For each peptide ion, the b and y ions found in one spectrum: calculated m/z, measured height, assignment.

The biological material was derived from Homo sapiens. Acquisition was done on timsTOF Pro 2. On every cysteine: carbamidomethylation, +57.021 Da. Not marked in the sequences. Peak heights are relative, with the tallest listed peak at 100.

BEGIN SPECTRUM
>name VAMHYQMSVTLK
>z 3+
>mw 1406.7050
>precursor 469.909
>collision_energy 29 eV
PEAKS
> 969.507 | 86 [y8]
> 730.334 | 75 [b6]
> 678.385 | 48 [y6]
> 654.826 | 100 [y11²⁺]
> 619.307 | 64 [y10²⁺]
> 602.276 | 88 [b5]
> 553.787 | 97 [y9²⁺]
> 547.345 | 76 [y5]
END SPECTRUM

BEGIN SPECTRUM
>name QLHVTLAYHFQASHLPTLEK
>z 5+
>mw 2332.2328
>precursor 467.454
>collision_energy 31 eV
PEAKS
> 1270.679 | 14 [y11]
> 1123.611 | 16 [y10]
> 1046.552 | 11 [y18²⁺]
> 995.552 | 17 [y9]
> 926.509 | 23 [b8]
> 837.483 | 13 [y7]
> 821.423 | 44 [y14²⁺]
> 785.904 | 52 [y13²⁺]
> 763.446 | 24 [b7]
> 748.886 | 34 [b13²⁺]
> 705.370 | 24 [b12²⁺]
> 704.373 | 20 [y12²⁺]
> 700.424 | 29 [y6]
> 692.409 | 32 [b6]
> 635.843 | 38 [y11²⁺]
> 605.822 | 36 [b10²⁺]
> 587.340 | 100 [y5]
> 579.325 | 24 [b5]
> 562.309 | 29 [y10²⁺]
> 532.288 | 30 [b9²⁺]
> 498.280 | 30 [y9²⁺]
> 490.287 | 78 [y4]
> 478.277 | 14 [b4]
> 389.239 | 51 [y3]
> 379.209 | 32 [b3]
> 294.174 | 31 [y5²⁺]
> 276.155 | 30 [y2]
END SPECTRUM

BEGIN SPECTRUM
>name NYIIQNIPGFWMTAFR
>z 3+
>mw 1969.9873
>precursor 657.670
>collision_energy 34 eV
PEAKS
> 1112.535 | 88 [y9]
> 1015.482 | 39 [y8]
> 1013.541 | 53 [b9]
> 859.467 | 71 [b7]
> 811.392 | 47 [y6]
> 746.383 | 46 [b6]
> 670.334 | 58 [y11²⁺]
> 625.313 | 54 [y5]
> 556.771 | 100 [y9²⁺]
> 504.282 | 39 [b4]
> 494.272 | 47 [y4]
> 391.198 | 75 [b3]
END SPECTRUM

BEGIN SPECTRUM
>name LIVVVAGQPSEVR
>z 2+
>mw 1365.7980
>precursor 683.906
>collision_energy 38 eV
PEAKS
> 1140.637 | 15 [y11]
> 1041.569 | 88 [y10]
> 942.500 | 90 [y9]
> 843.432 | 92 [y8]
> 772.395 | 94 [y7]
> 715.373 | 42 [y6]
> 652.439 | 43 [b7]
> 587.315 | 100 [y5]
> 490.262 | 85 [y4]
> 425.312 | 49 [b4]
> 326.244 | 45 [b3]
END SPECTRUM

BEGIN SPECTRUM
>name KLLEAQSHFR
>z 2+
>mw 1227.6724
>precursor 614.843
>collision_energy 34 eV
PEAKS
> 1100.585 | 45 [y9]
> 1054.568 | 38 [b9]
> 987.501 | 77 [y8]
> 874.417 | 64 [y7]
> 770.441 | 39 [b7]
> 745.374 | 52 [y6]
> 683.409 | 6 [b6]
> 674.337 | 100 [y5]
> 555.350 | 32 [b5]
> 546.278 | 36 [y4]
> 484.313 | 54 [b4]
> 459.246 | 26 [y3]
> 355.270 | 45 [b3]
> 322.187 | 31 [y2]
END SPECTRUM

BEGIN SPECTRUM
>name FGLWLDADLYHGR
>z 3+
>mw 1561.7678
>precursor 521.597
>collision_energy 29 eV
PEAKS
> 1059.522 | 36 [y9]
> 946.438 | 100 [y8]
> 918.436 | 41 [b8]
> 831.411 | 36 [y7]
> 760.374 | 43 [y6]
> 645.347 | 35 [y5]
> 623.304 | 46 [y10²⁺]
> 532.263 | 51 [y4]
> 369.199 | 96 [y3]
END SPECTRUM

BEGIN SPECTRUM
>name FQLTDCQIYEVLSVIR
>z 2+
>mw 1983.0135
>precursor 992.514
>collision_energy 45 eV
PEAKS
> 1597.757 | 6 [b13]
> 1494.762 | 26 [y12]
> 1091.646 | 57 [y9]
> 1006.466 | 29 [b8]
> 978.562 | 47 [y8]
> 893.382 | 23 [b7]
> 815.499 | 36 [y7]
> 686.456 | 48 [y6]
> 605.293 | 31 [b5]
> 587.388 | 13 [y5]
> 474.303 | 100 [y4]
> 276.134 | 36 [b2]
END SPECTRUM